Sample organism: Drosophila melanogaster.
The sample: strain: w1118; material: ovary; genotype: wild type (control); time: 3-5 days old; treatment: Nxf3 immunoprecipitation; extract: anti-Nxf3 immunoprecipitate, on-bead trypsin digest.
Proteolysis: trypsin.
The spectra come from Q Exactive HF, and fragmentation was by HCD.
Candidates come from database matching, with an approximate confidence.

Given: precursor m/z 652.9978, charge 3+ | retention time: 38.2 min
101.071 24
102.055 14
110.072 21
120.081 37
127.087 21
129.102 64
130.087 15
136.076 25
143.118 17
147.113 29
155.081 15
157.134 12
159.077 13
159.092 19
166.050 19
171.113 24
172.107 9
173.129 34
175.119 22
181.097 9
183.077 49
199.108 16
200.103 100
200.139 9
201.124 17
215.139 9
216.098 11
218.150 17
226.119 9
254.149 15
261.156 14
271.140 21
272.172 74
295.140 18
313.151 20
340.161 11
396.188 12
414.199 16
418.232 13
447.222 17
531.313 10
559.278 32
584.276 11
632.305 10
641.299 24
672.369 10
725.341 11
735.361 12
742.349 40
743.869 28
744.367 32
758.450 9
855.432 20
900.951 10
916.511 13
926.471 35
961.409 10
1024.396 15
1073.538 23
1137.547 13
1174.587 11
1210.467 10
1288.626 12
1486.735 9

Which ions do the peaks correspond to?
147.113 (y1); 261.156 (y2); 447.222 (y4); 584.276 (y5); 641.299 (y6); 742.349 (y7); 855.432 (y8); 926.471 (y9); 1073.538 (y10); 1174.587 (y11); 1288.626 (y12); 1486.735 (y14); 743.869 (y14++); 200.103 (b2); 271.140 (b3); 129.102 (y1-H2O); 130.087 (y1-NH3); 735.361 (y14-NH3++); 183.077 (b2-NH3); 340.161 (b4-H2O); 172.107 (a2); 159.077 (internal AS); 171.113 (internal PT-CO); 173.129 (internal SL-CO); 181.097 (internal PT-H2O); 199.108 (internal PT); 201.124 (internal SL); 215.139 (internal IT); 216.098 (internal TN); 295.140 (internal PTN-H2O); 313.151 (internal PTN); 414.199 (internal PTNT); 632.305 (internal PTNTFA); 101.071 (Imm-Q); 102.055 (Imm-E); 110.072 (Imm-H); 120.081 (Imm-F); 744.367 (y14++ isotope)

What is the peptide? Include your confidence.
AQASLPTNTFAITGHGENK
ID confidence: 0.99
Next best: none

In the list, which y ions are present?
y1, y2, y4, y5, y6, y7, y8, y9, y10, y11, y12 and y14.

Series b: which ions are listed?
b2 and b3.

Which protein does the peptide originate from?
Transcription factor BTF3 (bic, Q9U9Q7), residues 74 to 92.